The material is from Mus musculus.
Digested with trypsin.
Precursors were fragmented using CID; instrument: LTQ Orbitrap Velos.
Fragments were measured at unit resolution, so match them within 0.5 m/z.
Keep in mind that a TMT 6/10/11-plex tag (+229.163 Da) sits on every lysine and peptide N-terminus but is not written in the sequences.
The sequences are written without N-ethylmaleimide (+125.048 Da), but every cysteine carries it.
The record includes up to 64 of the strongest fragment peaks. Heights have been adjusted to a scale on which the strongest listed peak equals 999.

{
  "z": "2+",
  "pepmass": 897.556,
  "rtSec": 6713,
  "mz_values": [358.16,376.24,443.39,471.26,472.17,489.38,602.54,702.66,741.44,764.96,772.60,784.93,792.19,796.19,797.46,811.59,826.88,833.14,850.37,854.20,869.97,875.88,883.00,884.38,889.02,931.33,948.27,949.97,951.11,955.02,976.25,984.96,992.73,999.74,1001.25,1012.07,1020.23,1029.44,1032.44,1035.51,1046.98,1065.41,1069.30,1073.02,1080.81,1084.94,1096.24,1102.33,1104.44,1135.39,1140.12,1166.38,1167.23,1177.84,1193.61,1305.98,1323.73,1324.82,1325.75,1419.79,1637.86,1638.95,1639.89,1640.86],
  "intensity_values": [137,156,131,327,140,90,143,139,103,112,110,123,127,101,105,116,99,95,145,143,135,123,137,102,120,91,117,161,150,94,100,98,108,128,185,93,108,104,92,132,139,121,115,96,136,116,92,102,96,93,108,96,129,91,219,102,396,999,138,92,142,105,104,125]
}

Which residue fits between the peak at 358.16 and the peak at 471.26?
It works out to 113.10, which fits leucine or isoleucine (L/I) (residue mass 113.08).

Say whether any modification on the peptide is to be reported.
No reportable modification.

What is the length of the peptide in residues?
Its length is 12 residues.

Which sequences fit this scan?
AGIPCPTVVLLK (prob. 99%)

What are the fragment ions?
376.24 (y1), 489.38 (y2), 602.54 (y3), 1323.73 (y9), 358.16 (b2), 471.26 (b3), 1419.79 (y10-17), 472.17 (b3 M+1)

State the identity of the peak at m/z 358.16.
It is b2 at m/z 358.16: the first 2 residues (AG), charge 1+.

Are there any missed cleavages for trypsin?
There are none.